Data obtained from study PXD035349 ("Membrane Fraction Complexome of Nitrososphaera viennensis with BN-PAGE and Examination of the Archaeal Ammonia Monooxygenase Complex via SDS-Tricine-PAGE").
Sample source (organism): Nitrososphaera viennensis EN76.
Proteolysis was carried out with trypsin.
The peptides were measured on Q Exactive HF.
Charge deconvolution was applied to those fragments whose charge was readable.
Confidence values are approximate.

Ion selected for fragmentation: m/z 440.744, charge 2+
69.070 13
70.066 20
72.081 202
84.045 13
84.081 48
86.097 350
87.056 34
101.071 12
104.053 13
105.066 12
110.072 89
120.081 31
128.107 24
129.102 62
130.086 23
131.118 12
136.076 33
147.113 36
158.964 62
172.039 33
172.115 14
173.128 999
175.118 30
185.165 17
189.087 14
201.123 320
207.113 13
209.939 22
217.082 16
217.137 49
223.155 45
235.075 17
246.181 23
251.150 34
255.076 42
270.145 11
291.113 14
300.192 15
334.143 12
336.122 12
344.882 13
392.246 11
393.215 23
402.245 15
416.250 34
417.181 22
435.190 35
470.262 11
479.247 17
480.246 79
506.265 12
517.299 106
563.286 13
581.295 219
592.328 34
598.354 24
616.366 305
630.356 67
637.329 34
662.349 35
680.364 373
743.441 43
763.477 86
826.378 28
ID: SIVTSM[+15.9949]VK
How sure: secure
Modifications: oxidation on M6; Molecular formula: C37H69N9O13S; Backbone bonds with an ion: 6 of 7; Protein match: Large ribosomal subunit protein uL6 (rpl6p, A0A060HGG4); Residues: 78-85; Neutral mass: 879.473 Da
What each peak is:
ion	m/z
y1	147.113
y2	246.181
y3	393.215
y4	480.246
y5	581.295
y6	680.364
b2	201.123
b3	300.192
y1-H2O	129.102
y1-NH3	130.086
y4-CH4SO	416.250
y5-CH4SO	517.299
y5-H2O	563.286
y6-CH4SO	616.366
y6-H2O	662.349
b5-H2O	470.262
a2	173.128
internal-TS	189.087
internal-SM[+15.9949]	235.075
internal-SM[+15.9949]V	334.143
internal-TSM[+15.9949]	336.122
internal-VTSM[+15.9949]	435.190
immonium V	72.081
immonium K-NH3	84.081
immonium L/I	86.097
immonium M	104.053